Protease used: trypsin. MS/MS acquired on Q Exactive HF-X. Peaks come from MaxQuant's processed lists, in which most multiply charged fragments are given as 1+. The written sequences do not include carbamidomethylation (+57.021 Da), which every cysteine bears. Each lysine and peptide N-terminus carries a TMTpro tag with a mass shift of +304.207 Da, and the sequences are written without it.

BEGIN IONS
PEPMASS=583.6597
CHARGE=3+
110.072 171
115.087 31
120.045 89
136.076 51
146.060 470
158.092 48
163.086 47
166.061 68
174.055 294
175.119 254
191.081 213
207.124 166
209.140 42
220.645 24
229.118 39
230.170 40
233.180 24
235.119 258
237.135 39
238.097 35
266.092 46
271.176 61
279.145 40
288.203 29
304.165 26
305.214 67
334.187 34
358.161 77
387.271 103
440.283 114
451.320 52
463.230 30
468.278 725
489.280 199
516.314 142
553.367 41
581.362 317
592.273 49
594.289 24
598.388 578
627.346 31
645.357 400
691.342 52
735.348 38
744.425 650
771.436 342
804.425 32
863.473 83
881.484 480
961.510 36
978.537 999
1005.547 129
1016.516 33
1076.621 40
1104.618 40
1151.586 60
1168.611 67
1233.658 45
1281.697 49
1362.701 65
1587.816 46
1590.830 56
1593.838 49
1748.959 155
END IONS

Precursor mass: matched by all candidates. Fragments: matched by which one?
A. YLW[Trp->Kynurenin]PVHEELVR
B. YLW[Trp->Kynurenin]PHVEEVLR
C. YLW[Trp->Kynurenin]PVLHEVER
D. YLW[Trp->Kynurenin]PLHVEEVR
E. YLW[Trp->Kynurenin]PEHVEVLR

Answer: B
Looking at matched b and y ions, we get 14 for A, 17 for B, 9 for C, 8 for D and 13 for E.

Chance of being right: 0.90
Identified fragments:
ion	m/z
y1 +R	175.119
y2 +L	288.203
y3 +V	387.271
y4 +E	516.314
y5 +E	645.357
y6 +V	744.425
y7 +H	881.484
y8 +P	978.537
y9 +W[Trp->Kynurenin]	1168.611
y10 +L	1281.697
b1 +Y	468.278
b2 +L	581.362
b3 +W[Trp->Kynurenin]	771.436
b5 +PH	1005.547
b6 +V	1104.618
b7 +E	1233.658
b8 +E	1362.701
y1-NH3	158.092
y2-NH3	271.176
y5-H2O	627.346
y7-H2O	863.473
y8-NH3	961.510
y9-NH3	1151.586
a1	440.283
a2	553.367
a6	1076.621
prec	1748.959
int(PH-CO)	207.124
int(HV-CO)	209.140
int(VE)	229.118
int(PH)	235.119
int(HV)	237.135
int(LW[Trp->Kynurenin])	304.165
int(PHV)	334.187
int(VEE)	358.161
int(PHVE)	463.230
int(PHVEE)	592.273
int(PHVEEV)	691.342
immonium H	110.072
immonium Y	136.076
cleaved tag	305.214